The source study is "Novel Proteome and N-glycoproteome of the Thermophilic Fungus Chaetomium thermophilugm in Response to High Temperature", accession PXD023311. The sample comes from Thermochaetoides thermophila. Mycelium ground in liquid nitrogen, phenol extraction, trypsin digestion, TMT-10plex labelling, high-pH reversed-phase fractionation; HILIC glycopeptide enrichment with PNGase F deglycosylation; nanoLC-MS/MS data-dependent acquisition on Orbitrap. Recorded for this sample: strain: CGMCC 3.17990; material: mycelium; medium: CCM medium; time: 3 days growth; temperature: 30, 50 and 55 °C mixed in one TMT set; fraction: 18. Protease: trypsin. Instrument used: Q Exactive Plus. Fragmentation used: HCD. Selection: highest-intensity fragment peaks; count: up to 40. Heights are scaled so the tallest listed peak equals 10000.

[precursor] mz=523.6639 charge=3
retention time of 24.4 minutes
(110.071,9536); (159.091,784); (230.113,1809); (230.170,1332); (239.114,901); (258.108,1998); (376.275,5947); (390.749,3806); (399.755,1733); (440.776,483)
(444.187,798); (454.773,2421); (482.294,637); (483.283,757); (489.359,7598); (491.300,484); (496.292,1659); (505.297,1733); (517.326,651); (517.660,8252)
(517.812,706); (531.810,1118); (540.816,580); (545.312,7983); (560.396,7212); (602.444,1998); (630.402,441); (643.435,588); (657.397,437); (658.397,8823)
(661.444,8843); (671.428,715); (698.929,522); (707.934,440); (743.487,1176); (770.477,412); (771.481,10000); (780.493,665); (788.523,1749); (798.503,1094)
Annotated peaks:
m/z 376.28: y1
m/z 489.36: y2
m/z 560.40: y3
m/z 661.44: y4
m/z 798.50: y5
m/z 399.76: y5^2+
m/z 545.31: b3
m/z 658.40: b4
m/z 771.48: b5
m/z 454.77: b6^2+
m/z 505.30: b7^2+
m/z 540.82: b8^2+
m/z 643.44: y4-H2O
m/z 780.49: y5-H2O
m/z 390.75: y5-H2O^2+
m/z 496.29: b7-H2O^2+
m/z 531.81: b8-H2O^2+
m/z 630.40: a4
m/z 743.49: a5
m/z 517.66: precursor-H2O^3+
m/z 239.11: int. HT
m/z 110.07: Imm-H
m/z 230.17: whole tag
Best match: (+229.16)-SLDLLHTAIK(+229.16) [0.99]
Monoisotopic mass: 1567.9703 Da
Intensity explained: 86%
Bond coverage: 7 of 9
Protein: 5-methyltetrahydropteroyltriglutamate--homocysteine S-methyltransferase (CTHT_0023250, G0S4R4)
Position in protein: 309-318
Taxon: Chaetomium thermophilum
Neutral mass: 1567.970 Da